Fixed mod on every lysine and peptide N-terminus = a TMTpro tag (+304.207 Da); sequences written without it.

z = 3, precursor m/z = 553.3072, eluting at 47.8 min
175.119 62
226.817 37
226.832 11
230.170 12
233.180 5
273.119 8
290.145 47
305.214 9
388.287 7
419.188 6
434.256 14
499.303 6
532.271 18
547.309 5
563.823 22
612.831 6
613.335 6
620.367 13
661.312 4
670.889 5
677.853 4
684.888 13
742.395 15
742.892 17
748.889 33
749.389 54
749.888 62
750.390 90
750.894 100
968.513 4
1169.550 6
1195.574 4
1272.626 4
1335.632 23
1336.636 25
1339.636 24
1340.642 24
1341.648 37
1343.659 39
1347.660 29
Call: EMKELEDR
Posterior probability: 0.99
Chemical formula: C58[13C]14H122N14[15N]4O23S
Share of listed intensity explained: 30%
Residues the ladder does not order: none
Peak assignments:
- 175.12: y(1)+
- 290.15: y(2)+
- 419.19: y(3)+
- 532.27: y(4)+
- 661.31: y(5)+
- 547.31: y(6)++
- 612.83: y(7)++
- 434.26: b(1)+
- 499.30: b(3)++
- 563.82: b(4)++
- 620.37: b(5)++
- 684.89: b(6)++
- 742.40: b(7)++
- 273.12: y(2)-NH3+
- 305.21: tag ion
- 613.34: y(7)++ isotope
- 742.89: b(7)++ isotope

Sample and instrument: The digestion used trypsin. Measured on Orbitrap Fusion Lumos.